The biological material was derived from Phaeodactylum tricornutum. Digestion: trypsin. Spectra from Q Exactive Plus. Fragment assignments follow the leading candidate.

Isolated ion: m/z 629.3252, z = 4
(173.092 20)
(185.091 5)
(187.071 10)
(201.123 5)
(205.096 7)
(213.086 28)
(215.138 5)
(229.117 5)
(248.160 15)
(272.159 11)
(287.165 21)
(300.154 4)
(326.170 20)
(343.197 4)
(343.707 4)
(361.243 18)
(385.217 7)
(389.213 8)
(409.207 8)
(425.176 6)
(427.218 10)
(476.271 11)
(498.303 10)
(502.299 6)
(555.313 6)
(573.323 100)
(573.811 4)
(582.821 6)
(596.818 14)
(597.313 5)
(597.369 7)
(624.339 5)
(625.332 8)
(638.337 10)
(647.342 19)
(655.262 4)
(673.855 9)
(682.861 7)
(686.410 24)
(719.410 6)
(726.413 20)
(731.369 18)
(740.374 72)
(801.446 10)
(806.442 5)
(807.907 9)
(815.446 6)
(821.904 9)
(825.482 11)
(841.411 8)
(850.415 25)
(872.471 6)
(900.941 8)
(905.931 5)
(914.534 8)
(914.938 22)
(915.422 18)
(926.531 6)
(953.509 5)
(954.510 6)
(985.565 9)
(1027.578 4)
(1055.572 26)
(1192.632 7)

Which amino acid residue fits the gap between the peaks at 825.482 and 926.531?
The match is threonine (T): gap 101.049, residue mass 101.048.

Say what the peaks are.
  248.160 y2
  361.243 y3
  476.271 y4
  573.323 y5
  287.165 y5 2+
  686.410 y6
  343.707 y6 2+
  815.446 y7
  872.471 y8
  385.217 b3
  498.303 b4
  597.369 b5
  726.413 b6
  825.482 b7
  926.531 b8
  1055.572 b9
  1192.632 b10
  596.818 b10 2+
  647.342 b11 2+
  682.861 b12 2+
  740.374 b13 2+
  821.904 b14 2+
  850.415 b15 2+
  914.938 b16 2+
  555.313 y5-H2O
  638.337 b11-H2O 2+
  673.855 b12-H2O 2+
  731.369 b13-H2O 2+
  841.411 b15-H2O 2+
  905.931 b16-H2O 2+
  1027.578 a9
  173.092 int TA
  185.091 int PD-CO
  187.071 int AD
  201.123 int VT
  213.086 int PD
  215.138 int LT
  229.117 int DI
  300.154 int GEL
  326.170 int LPD
  425.176 int HTAD
  427.218 int PDLT

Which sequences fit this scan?
1) LRDIVEVTEHTADYGELPDLTK, probability 0.99

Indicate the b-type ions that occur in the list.
b3, b4, b5, b6, b7, b8, b9, b10, b11, b12, b13, b14, b15 and b16.